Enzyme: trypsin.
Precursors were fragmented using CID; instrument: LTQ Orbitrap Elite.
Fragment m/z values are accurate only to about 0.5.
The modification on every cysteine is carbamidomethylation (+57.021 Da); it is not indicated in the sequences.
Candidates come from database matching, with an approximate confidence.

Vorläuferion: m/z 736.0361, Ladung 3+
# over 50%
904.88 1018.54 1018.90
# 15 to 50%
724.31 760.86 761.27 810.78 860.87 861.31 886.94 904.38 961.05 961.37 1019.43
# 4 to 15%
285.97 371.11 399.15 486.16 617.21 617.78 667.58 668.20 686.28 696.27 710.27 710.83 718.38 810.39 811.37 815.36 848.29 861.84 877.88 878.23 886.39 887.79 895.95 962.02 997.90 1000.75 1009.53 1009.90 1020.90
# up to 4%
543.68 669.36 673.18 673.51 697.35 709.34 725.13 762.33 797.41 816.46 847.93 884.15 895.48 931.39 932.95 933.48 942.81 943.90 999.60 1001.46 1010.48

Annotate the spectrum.
y6 = 718.38, y7 = 815.36, y10²⁺ = 617.21, y11²⁺ = 710.83, y12²⁺ = 761.27, y13²⁺ = 810.78, y14²⁺ = 861.31, y15²⁺ = 904.88, y16²⁺ = 961.05, y17²⁺ = 1018.90, b3 = 285.97, b4 = 399.15, b5 = 486.16, b7 = 686.28, y7-H2O = 797.41, y7 isotope = 816.46

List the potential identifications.
1. GIDLSTVTWFDRPEELAEK 0.99

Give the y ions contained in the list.
y6, y7, y10, y11, y12, y13, y14, y15, y16 and y17.

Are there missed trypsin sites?
It has none.

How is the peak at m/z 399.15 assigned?
m/z 399.15, ion b4, the first 4 residues (GIDL), charge 1+.